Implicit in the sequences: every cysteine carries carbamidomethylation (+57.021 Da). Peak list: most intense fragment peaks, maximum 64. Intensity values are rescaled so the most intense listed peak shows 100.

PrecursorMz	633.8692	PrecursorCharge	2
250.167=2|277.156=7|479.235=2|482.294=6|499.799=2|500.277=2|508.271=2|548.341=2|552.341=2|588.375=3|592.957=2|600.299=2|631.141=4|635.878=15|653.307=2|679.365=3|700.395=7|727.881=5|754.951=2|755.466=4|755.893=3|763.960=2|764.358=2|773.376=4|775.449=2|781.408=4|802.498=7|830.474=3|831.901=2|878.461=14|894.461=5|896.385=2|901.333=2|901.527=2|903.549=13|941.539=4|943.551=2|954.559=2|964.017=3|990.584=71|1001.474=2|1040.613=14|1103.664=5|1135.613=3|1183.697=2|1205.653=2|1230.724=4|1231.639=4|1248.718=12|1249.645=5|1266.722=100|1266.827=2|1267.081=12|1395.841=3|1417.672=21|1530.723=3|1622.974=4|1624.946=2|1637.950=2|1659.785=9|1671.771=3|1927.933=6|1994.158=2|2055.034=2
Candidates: {"YLSTK[+86.0368]NTILK": "probable, 90%"}
Modified residues: hydroxyisobutyrylation on K5; Formula: C58H99N13O18; Calculated monoisotopic mass: 1265.7231 Da; Precursor error: +0.6 ppm; Intensity explained: 26%; Backbone bonds with an ion: 6 of 9
What each peak is:
* 277.156 = b2+
* 552.341 = y9++
* 588.375 = y5+
* 679.365 = b5+
* 802.498 = y6+
* 894.461 = b7+
* 903.549 = y7+
* 990.584 = y8+
* 1103.664 = y9+

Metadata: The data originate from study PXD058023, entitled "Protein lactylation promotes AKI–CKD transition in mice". Origin (species): Mus musculus. Recorded for this sample: material: kidney. Digestion was done with trypsin. The mass spectrometer used for acquisition was timsTOF Pro. Fragment peaks have been charge-reduced to 1+ wherever their charge could be determined.